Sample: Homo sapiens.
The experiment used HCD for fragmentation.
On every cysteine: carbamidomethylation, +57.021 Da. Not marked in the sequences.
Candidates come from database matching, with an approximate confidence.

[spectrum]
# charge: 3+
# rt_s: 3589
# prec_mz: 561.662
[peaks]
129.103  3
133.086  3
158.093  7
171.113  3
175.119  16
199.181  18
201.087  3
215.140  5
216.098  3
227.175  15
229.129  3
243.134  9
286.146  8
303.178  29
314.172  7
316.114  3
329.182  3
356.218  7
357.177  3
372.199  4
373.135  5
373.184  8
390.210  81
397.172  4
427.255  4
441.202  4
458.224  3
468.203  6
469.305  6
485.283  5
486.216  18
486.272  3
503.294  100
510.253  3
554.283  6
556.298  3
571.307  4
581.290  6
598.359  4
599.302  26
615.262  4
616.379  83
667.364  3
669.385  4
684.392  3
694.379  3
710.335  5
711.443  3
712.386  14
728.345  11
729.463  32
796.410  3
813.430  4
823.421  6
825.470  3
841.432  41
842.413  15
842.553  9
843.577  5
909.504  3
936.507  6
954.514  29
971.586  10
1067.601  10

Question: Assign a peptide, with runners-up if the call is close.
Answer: LGDAEIIELLILSGAR (99%)

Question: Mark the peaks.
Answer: 158.093 -> y1-NH3+, 171.113 -> b2+, 175.119 -> y1+, 199.181 -> int II-CO, 201.087 -> int AE, 215.140 -> int EI-CO, 216.098 -> int SGA, 227.175 -> int II, 229.129 -> y2-NH3+, 243.134 -> int EI, 303.178 -> y3+, 314.172 -> int AEI, 316.114 -> int DAE, 329.182 -> a4+, 356.218 -> int EII, 357.177 -> b4+, 372.199 -> y4-H2O+, 373.135 -> int GDAE, 373.184 -> y4-NH3+, 390.210 -> y4+, 427.255 -> int AEII, 458.224 -> a5+, 469.305 -> int IIEL, 485.283 -> y5-H2O+, 486.216 -> b5+, 486.272 -> y5-NH3+, 503.294 -> y5+, 571.307 -> a6+, 581.290 -> b6-H2O+, 599.302 -> b6+, 616.379 -> y6+, 684.392 -> a7+, 694.379 -> b7-H2O+, 712.386 -> b7+, 729.463 -> y7+, 823.421 -> b8-H2O+, 841.432 -> b8+, 842.553 -> y8+, 936.507 -> b9-H2O+, 954.514 -> b9+, 971.586 -> y9+, 1067.601 -> b10+

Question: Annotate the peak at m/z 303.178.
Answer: m/z: 303.178 | Ion: y3+ | Description: the last 3 residues (GAR), charge 1+

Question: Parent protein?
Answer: Serine/threonine-protein phosphatase 6 regulatory ankyrin repeat subunit A (ANKRD28, O15084), residues 51 to 66; it is shared, with other genes numbering 1.

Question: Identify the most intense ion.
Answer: That's y5+ at m/z 503.294, in other words the last 5 residues (LSGAR), charge 1+.